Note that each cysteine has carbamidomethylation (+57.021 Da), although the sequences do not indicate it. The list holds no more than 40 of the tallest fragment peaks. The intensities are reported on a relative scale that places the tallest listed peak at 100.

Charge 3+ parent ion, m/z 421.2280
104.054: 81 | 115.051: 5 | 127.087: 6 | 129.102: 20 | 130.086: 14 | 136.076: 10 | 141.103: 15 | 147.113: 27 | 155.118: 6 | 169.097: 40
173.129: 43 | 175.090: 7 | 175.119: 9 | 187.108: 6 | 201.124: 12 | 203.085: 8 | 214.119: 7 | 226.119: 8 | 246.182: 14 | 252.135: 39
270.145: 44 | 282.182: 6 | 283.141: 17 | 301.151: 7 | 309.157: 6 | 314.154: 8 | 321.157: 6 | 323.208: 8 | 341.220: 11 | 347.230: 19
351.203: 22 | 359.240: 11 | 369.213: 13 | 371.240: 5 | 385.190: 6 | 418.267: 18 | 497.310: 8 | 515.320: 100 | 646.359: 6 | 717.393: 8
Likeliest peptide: GGVSIMAMPATVK (confidence 99%)
Modifications: none | Error: +4.1 ppm | Intensity explained: 76% | Bond coverage: 10 of 12 | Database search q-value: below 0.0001 | Neutral mass: 1260.662 Da | Residues the ladder does not order: I5-M6
Peak assignments: 104.054: imm(M), 115.051: b2, 129.102: y1-H2O, 130.086: y1-NH3, 141.103: PA-CO internal, 147.113: y1, 169.097: PA internal, 175.090: MA-CO internal, 187.108: VS internal, 201.124: y4-NH3++, 203.085: MA internal, 214.119: b3, 246.182: y2, 252.135: PAT-H2O internal, 270.145: PAT internal, 283.141: b4-H2O, 301.151: b4, 347.230: y3, 369.213: PATV internal, 418.267: y4, 497.310: y5-H2O, 515.320: y5, 646.359: y6, 717.393: y7

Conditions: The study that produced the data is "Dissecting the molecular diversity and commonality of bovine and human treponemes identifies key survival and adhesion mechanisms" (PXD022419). Conditions of this sample: material: cell pellet. enzyme=trypsin. Spectrometer: Q Exactive.